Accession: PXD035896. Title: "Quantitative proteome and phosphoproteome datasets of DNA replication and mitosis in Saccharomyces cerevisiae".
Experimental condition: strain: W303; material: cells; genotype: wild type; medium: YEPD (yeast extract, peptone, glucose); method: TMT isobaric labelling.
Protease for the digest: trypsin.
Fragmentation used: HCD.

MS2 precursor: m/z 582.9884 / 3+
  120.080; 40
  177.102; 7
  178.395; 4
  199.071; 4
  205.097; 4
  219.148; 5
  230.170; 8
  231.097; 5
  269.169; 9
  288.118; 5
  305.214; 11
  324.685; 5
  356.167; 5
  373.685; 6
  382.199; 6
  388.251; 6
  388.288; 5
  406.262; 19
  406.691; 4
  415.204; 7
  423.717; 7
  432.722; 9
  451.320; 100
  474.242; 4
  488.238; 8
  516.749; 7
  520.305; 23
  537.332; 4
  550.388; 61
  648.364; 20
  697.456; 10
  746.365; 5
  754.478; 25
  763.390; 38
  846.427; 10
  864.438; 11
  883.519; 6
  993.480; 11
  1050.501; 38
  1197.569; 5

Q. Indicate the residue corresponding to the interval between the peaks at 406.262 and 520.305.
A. Delta = 114.043; match: asparagine (N) (residue mass 114.043).

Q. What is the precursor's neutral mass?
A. Result 1745.943 Da; calc: (m/z − 1.00728) × 3.

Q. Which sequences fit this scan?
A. (tmtpro)-TNQDTEGFVK(tmtpro) [confident]

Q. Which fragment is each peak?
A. 120.080 -> immonium F, 177.102 -> int GF-CO, 205.097 -> int GF, 231.097 -> int TE, 288.118 -> int TEG, 305.214 -> intact tag, 406.262 -> b1+, 451.320 -> y1+, 520.305 -> b2+, 550.388 -> y2+, 648.364 -> b3+, 697.456 -> y3+, 746.365 -> b4-NH3+, 754.478 -> y4+, 763.390 -> b4+, 846.427 -> b5-H2O+, 864.438 -> b5+, 883.519 -> y5+, 993.480 -> b6+, 1050.501 -> b7+, 1197.569 -> b8+

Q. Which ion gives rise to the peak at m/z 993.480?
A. The m/z 993.480 peak is b6+, meaning the first 6 residues (TNQDTE), charge 1+.

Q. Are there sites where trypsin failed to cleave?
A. Missed sites: 0.